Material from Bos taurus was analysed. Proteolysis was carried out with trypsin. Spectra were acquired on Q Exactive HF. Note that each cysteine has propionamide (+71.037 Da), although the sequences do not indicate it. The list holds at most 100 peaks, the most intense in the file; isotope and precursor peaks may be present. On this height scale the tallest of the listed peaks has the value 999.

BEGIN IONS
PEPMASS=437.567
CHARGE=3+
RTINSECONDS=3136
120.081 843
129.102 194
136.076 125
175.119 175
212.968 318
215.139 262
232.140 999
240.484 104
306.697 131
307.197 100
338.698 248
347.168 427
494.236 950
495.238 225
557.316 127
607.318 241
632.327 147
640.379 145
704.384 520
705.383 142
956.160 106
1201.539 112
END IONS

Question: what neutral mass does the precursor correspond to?
Neutral mass: 1309.679 Da; formula: (m/z − 1.00728) × 3.

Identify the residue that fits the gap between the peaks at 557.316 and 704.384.
A difference of 147.068 is observed; it matches phenylalanine (F), residue mass 147.068.

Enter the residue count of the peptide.
Residues: 11.

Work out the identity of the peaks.
| m/z | ion |
|---|---|
| 175.12 | y1 |
| 232.14 | y2 |
| 347.17 | y3 |
| 494.24 | y4 |
| 607.32 | y5 |
| 557.32 | b5 |
| 704.38 | b6 |
| 640.38 | b6-CH4SO |
| 120.08 | imm. F |
| 495.24 | y4 iso1 |
| 705.38 | b6 iso1 |

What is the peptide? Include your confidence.
M(+15.99)LKPAFIFDGR (very high, 99%)